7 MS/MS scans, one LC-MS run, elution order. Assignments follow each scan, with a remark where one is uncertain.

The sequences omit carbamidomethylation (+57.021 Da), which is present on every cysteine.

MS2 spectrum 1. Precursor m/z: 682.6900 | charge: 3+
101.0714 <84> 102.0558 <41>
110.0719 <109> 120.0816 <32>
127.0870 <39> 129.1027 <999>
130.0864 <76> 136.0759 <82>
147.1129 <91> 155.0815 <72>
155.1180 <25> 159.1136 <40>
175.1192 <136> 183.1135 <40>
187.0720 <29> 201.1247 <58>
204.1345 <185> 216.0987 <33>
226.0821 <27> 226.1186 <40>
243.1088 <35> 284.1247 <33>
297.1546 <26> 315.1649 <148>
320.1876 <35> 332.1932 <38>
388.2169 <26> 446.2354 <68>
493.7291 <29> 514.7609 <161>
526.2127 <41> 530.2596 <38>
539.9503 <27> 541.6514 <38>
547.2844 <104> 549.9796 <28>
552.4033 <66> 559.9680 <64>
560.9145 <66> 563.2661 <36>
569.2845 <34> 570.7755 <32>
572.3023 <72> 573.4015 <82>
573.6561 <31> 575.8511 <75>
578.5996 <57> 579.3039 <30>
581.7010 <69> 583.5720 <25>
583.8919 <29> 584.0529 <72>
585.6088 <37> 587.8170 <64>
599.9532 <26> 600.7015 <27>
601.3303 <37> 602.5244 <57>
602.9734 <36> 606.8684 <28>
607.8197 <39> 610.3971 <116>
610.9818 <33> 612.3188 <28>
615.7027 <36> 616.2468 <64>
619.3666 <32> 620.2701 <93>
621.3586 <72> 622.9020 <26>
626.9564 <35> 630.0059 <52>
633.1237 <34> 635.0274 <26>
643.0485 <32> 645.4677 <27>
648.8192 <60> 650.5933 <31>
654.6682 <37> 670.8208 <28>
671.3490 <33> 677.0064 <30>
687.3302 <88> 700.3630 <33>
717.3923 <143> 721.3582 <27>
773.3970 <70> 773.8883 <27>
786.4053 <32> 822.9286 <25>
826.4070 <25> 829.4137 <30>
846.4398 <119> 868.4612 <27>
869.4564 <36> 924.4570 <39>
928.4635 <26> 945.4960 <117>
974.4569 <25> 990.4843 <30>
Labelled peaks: 101.0714 imm(Q), 102.0558 imm(E), 129.1027 y(1)-H2O, 130.0864 y(1)-NH3, 147.1129 y(1), 183.1135 b(2)-NH3, 204.1345 y(2), 297.1546 b(3)-H2O, 315.1649 b(3), 332.1932 y(3), 446.2354 y(4), 530.2596 y(5)-NH3, 547.2844 y(5), 572.3023 b(6), 579.3039 y(11)-NH3 2+, 587.8170 y(11) 2+, 607.8197 y(12)-NH3 2+, 671.3490 y(13)-H2O 2+, 677.0064 parent-NH3 3+, 687.3302 b(7), 700.3630 y(7)-NH3, 717.3923 y(7), 773.3970 y(15) 2+, 822.9286 y(16) 2+, 829.4137 y(8)-NH3, 846.4398 y(8), 928.4635 y(9)-NH3, 945.4960 y(9)
Match: KADSVAN(deam)QGTKVEGITNQGK
How sure: good
Also possible: none
PTMs: deamidation on N7
Matched intensity: 46%
Protein's organism: Homo sapiens

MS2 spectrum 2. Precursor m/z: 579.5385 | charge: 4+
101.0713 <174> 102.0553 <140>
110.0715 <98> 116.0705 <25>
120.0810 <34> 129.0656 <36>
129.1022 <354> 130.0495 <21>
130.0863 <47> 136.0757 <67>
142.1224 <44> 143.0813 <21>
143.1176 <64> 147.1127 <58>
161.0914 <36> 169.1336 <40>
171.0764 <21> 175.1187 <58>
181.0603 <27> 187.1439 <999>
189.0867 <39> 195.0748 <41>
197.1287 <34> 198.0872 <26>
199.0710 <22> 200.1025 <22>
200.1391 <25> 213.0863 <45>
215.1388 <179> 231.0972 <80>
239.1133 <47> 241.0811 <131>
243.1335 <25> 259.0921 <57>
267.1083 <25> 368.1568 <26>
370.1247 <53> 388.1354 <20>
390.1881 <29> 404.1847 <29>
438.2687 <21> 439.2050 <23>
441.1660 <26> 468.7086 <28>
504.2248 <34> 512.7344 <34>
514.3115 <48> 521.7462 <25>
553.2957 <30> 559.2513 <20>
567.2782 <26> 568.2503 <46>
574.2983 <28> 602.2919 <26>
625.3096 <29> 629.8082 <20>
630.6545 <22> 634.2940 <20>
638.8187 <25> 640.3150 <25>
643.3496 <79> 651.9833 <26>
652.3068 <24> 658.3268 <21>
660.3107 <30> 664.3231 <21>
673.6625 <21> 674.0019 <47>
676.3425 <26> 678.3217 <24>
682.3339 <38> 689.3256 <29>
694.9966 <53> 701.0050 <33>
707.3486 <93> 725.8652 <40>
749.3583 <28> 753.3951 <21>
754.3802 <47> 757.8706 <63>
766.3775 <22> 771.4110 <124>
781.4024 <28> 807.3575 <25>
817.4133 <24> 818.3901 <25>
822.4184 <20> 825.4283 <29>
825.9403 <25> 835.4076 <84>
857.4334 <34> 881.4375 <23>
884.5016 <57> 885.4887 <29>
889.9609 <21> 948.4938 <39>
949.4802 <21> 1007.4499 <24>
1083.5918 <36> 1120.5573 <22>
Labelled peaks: 101.0713 imm(Q), 102.0553 imm(E), 110.0715 imm(H), 129.1022 y(1)-H2O, 130.0863 y(1)-NH3, 147.1127 y(1), 187.1439 a(2), 197.1287 b(2)-H2O, 215.1388 b(2), 368.1568 int(THE), 370.1247 int(EEE-H2O), 388.1354 int(EEE), 390.1881 b(10) 3+, 514.3115 y(4)-CH4SO, 574.2983 y(9) 2+, 629.8082 y(10)-H2O 2+, 638.8187 y(10) 2+, 643.3496 y(5)-CH4SO, 701.0050 y(17) 3+, 707.3486 y(5), 749.3583 y(12)-NH3 2+, 757.8706 y(12) 2+, 771.4110 y(6)-CH4SO, 818.3901 y(6)-NH3, 835.4076 y(6), 857.4334 y(14) 2+, 948.4938 y(7), 1083.5918 y(9)-CH4SO
Match: TLEEEAKTHEAQIQEM(ox)RQK
How sure: firm
Also possible: none
PTMs: oxidation on M16
Matched intensity: 55%
Protein's organism: Homo sapiens

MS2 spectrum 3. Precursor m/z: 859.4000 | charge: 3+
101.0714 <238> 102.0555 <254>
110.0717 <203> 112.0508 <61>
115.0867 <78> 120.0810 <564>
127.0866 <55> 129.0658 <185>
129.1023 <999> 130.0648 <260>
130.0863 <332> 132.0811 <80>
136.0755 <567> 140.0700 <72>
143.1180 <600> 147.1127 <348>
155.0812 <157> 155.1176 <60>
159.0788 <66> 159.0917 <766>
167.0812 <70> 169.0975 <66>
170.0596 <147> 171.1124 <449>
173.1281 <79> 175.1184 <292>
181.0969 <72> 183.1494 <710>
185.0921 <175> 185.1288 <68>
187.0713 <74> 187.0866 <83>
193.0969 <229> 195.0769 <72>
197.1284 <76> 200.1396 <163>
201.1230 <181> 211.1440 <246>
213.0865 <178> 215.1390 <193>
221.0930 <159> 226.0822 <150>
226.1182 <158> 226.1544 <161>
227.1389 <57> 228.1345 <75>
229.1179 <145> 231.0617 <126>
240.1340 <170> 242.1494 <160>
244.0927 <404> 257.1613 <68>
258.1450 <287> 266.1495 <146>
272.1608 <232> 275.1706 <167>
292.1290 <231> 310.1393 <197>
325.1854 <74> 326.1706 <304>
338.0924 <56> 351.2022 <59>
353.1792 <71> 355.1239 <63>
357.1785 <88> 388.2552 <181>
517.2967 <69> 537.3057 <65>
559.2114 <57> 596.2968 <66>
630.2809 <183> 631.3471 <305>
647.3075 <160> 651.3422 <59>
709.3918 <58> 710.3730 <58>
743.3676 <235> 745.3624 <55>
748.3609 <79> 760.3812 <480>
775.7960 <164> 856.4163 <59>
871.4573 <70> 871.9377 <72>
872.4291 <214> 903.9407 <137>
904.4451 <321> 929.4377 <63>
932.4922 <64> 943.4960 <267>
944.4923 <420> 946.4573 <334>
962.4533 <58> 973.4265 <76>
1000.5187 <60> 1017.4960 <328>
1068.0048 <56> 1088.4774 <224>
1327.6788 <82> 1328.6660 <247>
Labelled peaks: 101.0714 imm(Q), 102.0555 imm(E), 129.1023 y(1)-H2O, 130.0863 y(1)-NH3, 136.0755 imm(Y), 143.1180 a(2), 147.1127 y(1), 159.0917 imm(W), 171.1124 b(2), 257.1613 y(2)-H2O, 258.1450 y(2)-NH3, 266.1495 int(PPA), 272.1608 b(3), 275.1706 y(2), 351.2022 b(4)-H2O, 353.1792 int(PPAS), 357.1785 int(NEL), 388.2552 y(3), 517.2967 y(4), 537.3057 b(6), 559.2114 int(WENE), 760.3812 y(6), 929.4377 y(7)-NH3, 946.4573 y(7), 1017.4960 y(8)
Match: GLTPPASYN(deam)LDDDQAAWENELQK
How sure: tentative
Also possible: GLTPPASYNLDDDQ(deam)AAWENELQK, tentative; GLTPPASYNLDDDQAAWENELQK with an M+1 precursor, speculative
Protein's organism: Homo sapiens

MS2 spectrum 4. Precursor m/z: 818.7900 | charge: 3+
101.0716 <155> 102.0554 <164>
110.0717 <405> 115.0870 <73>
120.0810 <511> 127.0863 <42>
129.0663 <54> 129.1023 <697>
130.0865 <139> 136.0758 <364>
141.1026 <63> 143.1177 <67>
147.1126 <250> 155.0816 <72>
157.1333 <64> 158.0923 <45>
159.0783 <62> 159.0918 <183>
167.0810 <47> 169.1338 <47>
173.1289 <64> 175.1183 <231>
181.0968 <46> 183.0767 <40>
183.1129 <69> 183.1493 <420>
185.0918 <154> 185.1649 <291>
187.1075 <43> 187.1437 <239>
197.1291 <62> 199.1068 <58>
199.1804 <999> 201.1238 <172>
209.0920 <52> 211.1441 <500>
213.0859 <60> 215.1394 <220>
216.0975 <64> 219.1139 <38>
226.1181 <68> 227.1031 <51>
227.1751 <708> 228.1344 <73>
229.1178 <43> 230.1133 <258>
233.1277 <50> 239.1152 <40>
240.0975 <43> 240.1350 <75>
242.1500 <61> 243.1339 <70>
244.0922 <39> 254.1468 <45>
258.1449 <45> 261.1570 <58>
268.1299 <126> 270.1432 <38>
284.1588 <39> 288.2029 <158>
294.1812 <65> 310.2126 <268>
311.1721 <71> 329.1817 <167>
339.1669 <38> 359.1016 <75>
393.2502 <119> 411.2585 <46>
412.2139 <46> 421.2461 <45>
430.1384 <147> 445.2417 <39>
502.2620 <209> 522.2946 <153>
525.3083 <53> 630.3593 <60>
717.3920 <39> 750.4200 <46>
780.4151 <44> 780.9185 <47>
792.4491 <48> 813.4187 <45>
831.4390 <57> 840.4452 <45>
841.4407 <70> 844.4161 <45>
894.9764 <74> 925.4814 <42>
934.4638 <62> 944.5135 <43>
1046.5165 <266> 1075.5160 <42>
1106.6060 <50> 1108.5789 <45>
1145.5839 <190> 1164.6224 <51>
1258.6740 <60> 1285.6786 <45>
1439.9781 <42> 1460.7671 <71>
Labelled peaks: 101.0716 imm(Q), 102.0554 imm(E), 129.1023 y(1)-H2O, 130.0865 y(1)-NH3, 147.1126 y(1), 199.1804 a(2), 227.1751 b(2), 261.1570 y(2), 310.2126 int(PLV), 311.1721 int(VTQ-H2O), 329.1817 int(VTQ), 411.2585 int(PLVT), 445.2417 y(4), 502.2620 y(5), 630.3593 y(6), 717.3920 y(7), 780.4151 y(15) 2+, 780.9185 y(15) 2+ isotope, 813.4187 y(8)-H2O, 831.4390 y(8), 894.9764 y(17) 2+, 944.5135 y(18) 2+, 1046.5165 y(10), 1145.5839 y(11), 1258.6740 y(12), 1460.7671 y(14)
Match: LLEPLVTQVTTLVNTNSKGPSNK with an M+1 precursor
How sure: good
Also possible: none
PTMs: none
Matched intensity: 39%
Protein's organism: Homo sapiens

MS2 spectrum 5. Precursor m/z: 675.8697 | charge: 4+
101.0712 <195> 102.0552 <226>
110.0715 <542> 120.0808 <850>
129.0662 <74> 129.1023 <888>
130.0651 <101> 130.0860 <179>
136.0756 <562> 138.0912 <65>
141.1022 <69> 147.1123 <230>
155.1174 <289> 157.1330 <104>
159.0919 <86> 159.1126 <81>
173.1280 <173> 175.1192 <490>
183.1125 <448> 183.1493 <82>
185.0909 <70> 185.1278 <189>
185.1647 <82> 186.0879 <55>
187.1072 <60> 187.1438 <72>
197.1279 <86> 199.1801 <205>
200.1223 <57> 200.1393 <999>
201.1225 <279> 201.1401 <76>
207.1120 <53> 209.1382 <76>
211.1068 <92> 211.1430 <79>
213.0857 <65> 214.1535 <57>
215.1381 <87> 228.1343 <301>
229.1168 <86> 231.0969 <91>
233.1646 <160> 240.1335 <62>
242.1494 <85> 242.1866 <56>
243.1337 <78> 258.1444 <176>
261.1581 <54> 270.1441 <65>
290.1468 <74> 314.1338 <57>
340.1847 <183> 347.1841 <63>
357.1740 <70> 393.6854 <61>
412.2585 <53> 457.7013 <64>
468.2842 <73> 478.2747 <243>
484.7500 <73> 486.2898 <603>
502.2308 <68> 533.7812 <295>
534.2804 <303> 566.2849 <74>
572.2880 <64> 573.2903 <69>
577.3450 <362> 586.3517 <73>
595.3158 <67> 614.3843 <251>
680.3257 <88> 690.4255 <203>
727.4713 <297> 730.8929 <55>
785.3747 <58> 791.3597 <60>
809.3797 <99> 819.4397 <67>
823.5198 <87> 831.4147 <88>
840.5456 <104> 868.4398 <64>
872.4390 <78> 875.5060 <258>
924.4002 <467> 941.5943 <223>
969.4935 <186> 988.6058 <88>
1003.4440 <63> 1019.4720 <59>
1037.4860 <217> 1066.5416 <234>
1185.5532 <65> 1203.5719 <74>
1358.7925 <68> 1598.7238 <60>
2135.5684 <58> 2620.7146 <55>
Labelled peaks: 101.0712 imm(Q), 102.0552 imm(E), 129.1023 y(1)-H2O, 130.0860 y(1)-NH3, 147.1123 y(1), 200.1393 a(2), 201.1401 a(2) isotope, 211.1068 b(2)-NH3, 228.1343 b(2), 258.1444 y(2)-H2O, 340.1847 int(PLE), 357.1740 b(3), 468.2842 y(4)-H2O, 486.2898 y(4), 577.3450 y(10)-H2O 2+, 586.3517 y(10) 2+, 614.3843 y(5), 727.4713 y(6), 823.5198 y(7)-NH3, 840.5456 y(7), 941.5943 y(8)
Match: NLEEQREIM(ox)ALSVTETLIKPLEK
How sure: good
Also possible: none
PTMs: oxidation on M9
Matched intensity: 35%
Protein's organism: Homo sapiens

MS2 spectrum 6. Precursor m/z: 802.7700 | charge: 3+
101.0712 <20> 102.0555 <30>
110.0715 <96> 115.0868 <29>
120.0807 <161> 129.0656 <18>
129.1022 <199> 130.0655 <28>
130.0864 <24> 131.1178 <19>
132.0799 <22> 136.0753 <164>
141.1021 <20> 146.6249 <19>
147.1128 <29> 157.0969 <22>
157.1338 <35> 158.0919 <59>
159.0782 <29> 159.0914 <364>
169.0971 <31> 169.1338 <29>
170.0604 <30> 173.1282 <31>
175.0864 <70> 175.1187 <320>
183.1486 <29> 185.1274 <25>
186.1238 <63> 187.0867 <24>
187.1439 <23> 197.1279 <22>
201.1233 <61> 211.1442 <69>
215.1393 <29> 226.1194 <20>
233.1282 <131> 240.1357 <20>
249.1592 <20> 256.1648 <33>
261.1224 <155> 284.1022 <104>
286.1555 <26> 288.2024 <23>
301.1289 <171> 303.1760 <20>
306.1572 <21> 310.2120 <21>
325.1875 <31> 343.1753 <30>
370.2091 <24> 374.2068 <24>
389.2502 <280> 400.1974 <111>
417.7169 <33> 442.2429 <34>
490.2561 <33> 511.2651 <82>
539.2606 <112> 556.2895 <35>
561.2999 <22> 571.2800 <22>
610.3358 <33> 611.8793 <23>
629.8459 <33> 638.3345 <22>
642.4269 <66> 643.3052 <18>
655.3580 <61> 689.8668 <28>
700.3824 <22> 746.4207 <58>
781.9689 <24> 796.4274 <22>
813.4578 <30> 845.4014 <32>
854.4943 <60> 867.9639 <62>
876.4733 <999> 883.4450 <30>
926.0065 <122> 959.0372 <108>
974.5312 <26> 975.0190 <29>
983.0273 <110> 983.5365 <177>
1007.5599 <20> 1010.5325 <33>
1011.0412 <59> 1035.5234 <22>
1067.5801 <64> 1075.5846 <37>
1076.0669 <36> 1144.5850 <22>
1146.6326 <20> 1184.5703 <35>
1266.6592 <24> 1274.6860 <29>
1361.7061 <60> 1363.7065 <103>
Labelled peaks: 101.0712 imm(Q), 129.1022 a(2), 136.0753 imm(Y), 157.0969 b(2), 158.0919 y(1)-NH3, 159.0914 imm(W), 169.1338 int(VP-CO), 173.1282 int(IS-CO), 175.1187 y(1), 186.1238 y(3)-H2O 2+, 187.1439 int(TL-CO), 197.1279 int(VP), 201.1233 int(IS), 215.1393 int(TL), 233.1282 int(PY-CO), 256.1648 b(3), 261.1224 int(PY), 286.1555 int(VW), 288.2024 y(2), 301.1289 int(WN), 343.1753 int(GVW), 374.2068 int(PYI), 389.2502 y(3), 400.1974 int(VWN), 442.2429 b(4), 539.2606 b(5)-NH3, 556.2895 b(5), 561.2999 y(5), 638.3345 b(6)-NH3, 655.3580 b(6), 689.8668 y(12) 2+, 746.4207 y(13) 2+, 813.4578 y(7)-NH3, 867.9639 y(15)-NH3 2+, 876.4733 y(15) 2+, 926.0065 y(16) 2+, 983.0273 y(17) 2+, 983.5365 y(17) 2+ isotope, 1075.5846 y(9)-NH3, 1076.0669 y(18) 2+, 1146.6326 y(10)-NH3, 1274.6860 y(11)-NH3, 1361.7061 y(12)-NH3
Match: VGVWNVPYISQAYVIRGDTLR
How sure: firm
Also possible: none
PTMs: none
Matched intensity: 67%
Protein's organism: Homo sapiens

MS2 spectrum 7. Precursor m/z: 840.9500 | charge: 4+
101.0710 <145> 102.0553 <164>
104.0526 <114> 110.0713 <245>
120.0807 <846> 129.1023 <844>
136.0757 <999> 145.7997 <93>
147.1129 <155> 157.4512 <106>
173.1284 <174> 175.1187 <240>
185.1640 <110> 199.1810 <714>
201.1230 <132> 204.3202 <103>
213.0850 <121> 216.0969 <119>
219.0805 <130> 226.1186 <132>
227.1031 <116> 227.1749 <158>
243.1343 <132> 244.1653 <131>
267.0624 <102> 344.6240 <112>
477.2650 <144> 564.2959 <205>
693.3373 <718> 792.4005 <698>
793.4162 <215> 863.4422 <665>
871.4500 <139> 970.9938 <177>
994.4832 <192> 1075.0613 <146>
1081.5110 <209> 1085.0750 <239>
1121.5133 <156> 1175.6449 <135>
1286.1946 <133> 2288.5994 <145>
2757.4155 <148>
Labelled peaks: 101.0710 imm(Q), 102.0553 imm(E), 104.0526 imm(M), 129.1023 y(1)-H2O, 147.1129 y(1), 199.1810 a(2), 201.1230 y(2)-NH3, 216.0969 int(QS), 219.0805 int(SM), 227.1749 b(2), 243.1343 int(EL), 477.2650 y(5), 564.2959 y(6), 693.3373 y(7), 792.4005 y(8), 863.4422 y(9), 994.4832 y(10), 1081.5110 y(11)
Match: ILDQSEAEKARKELLELEALSMAVESTGTAK
How sure: good
Also possible: none
PTMs: none
Matched intensity: 52%
Protein's organism: Homo sapiens

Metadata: The sample analysed here came from Homo sapiens. Recorded for this sample: material: primary fibroblasts; treatment: untreated control; extract: nuclear protein fraction; method: LC-MS/MS Q Exactive, data-dependent, label-free. Enzyme: trypsin. Fragmentation = HCD.